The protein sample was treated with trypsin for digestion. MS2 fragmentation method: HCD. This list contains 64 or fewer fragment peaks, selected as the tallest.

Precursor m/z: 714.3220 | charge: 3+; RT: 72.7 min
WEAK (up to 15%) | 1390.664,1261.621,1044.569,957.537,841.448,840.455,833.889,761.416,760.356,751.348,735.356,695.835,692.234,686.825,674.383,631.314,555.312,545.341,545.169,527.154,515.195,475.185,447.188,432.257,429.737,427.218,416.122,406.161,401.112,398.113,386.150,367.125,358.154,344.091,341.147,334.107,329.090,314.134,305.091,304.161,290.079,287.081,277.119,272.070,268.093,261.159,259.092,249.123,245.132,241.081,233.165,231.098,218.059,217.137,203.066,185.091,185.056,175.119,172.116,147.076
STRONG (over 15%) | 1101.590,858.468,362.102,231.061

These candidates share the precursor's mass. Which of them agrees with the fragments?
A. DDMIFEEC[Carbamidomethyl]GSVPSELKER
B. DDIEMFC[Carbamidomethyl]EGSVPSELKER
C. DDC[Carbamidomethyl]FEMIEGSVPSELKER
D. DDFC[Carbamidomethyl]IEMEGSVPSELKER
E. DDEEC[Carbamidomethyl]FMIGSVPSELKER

Answer: A, DDMIFEEC[Carbamidomethyl]GSVPSELKER. The number of matched b and y ions is 20 for A, 14 for B, 12 for C, 12 for D and 12 for E.

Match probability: 0.99
Identified fragments:
* 175.119 = y1
* 304.161 = y2
* 432.257 = y3
* 545.341 = y4
* 674.383 = y5
* 761.416 = y6
* 858.468 = y7
* 429.737 = y7++
* 957.537 = y8
* 1044.569 = y9
* 1101.590 = y10
* 1261.621 = y11
* 631.314 = y11++
* 1390.664 = y12
* 695.835 = y12++
* 760.356 = y13++
* 833.889 = y14++
* 231.061 = b2
* 362.102 = b3
* 475.185 = b4
* 840.455 = y7-H2O
* 841.448 = y7-NH3
* 686.825 = y12-H2O++
* 751.348 = y13-H2O++
* 344.091 = b3-H2O
* 203.066 = a2
* 334.107 = a3
* 447.188 = a4
* 185.091 = int(PS)
* 217.137 = int(MI-CO)
* 218.059 = int(C[Carbamidomethyl]G)
* 231.098 = int(EE-CO)
* 233.165 = int(IF-CO)
* 241.081 = int(EE-H2O)
* 245.132 = int(MI)
* 249.123 = int(FE-CO)
* 259.092 = int(EE)
* 261.159 = int(IF)
* 272.070 = int(EC[Carbamidomethyl]-H2O)
* 277.119 = int(FE)
* 287.081 = int(C[Carbamidomethyl]GS-H2O)
* 290.079 = int(EC[Carbamidomethyl])
* 305.091 = int(C[Carbamidomethyl]GS)
* 314.134 = int(PSE)
* 406.161 = int(FEE)
* 427.218 = int(PSEL)
* 555.312 = int(PSELK)